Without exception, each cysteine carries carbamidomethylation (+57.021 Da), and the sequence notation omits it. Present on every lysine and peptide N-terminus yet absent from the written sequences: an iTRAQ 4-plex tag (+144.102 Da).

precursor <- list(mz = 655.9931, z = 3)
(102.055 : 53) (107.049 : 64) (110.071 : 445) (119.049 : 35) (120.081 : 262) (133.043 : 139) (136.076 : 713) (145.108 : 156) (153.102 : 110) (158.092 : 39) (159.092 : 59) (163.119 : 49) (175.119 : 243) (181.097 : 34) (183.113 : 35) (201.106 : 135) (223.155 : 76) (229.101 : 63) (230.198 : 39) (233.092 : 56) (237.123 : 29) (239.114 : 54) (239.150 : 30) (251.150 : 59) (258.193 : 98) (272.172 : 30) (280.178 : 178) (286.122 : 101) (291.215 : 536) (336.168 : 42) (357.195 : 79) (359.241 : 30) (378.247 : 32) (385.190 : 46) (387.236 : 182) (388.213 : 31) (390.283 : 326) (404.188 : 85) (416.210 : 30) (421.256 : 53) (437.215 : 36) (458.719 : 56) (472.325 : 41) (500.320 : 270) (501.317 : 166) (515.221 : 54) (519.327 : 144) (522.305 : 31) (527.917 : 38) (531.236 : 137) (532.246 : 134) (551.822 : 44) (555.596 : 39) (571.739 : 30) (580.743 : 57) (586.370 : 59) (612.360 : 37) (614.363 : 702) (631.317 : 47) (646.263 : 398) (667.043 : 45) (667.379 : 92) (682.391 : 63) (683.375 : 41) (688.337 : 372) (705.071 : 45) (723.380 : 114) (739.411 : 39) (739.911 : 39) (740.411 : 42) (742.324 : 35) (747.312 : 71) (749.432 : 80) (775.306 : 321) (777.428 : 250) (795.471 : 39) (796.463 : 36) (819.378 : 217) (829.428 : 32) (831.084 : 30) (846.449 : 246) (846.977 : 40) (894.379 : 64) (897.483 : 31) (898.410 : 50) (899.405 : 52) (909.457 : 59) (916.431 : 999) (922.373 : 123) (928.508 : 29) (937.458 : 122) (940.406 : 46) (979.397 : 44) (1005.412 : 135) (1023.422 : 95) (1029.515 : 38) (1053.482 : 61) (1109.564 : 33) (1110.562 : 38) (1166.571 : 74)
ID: LELNYCIPMGVQGGDR
Estimated confidence: 99%
Chemical formula: C81[13C]3H136N23[15N]O26S2; Theoretical neutral mass: 1964.9570 Da; Error: +0.2 ppm; Share of listed intensity explained: 48%; Backbone bonds with an ion: 13 of 15; Precursor neutral mass: 1964.957 Da; Stretches of unproven order: G13-D15
What each peak is:
916.431	y9
136.076	Imm-Y
614.363	b4
688.337	y7
500.320	b3
777.428	b5
175.119	y1
819.378	y8
387.236	b2
145.108	tag ion
133.043	Imm-C(cam)
201.106	int PM-CO
532.246	y5
937.458	b6
286.122	int PMG
258.193	b1
404.188	y4
749.432	a5
229.101	int PM
586.370	a4
909.457	a6
458.719	y9++
515.221	y5-NH3
102.055	Imm-E
899.405	y9-NH3
631.317	y6
385.190	int PMGV
472.325	a3
230.198	a1
158.092	y1-NH3
1029.515	y10
359.241	a2

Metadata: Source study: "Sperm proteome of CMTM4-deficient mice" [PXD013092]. Sample origin: Mus musculus. Sample details: material: sperm; itraq mix: Cmtm4 knockout and wild type. Enzyme used for proteolysis: trypsin. MS used: Q Exactive.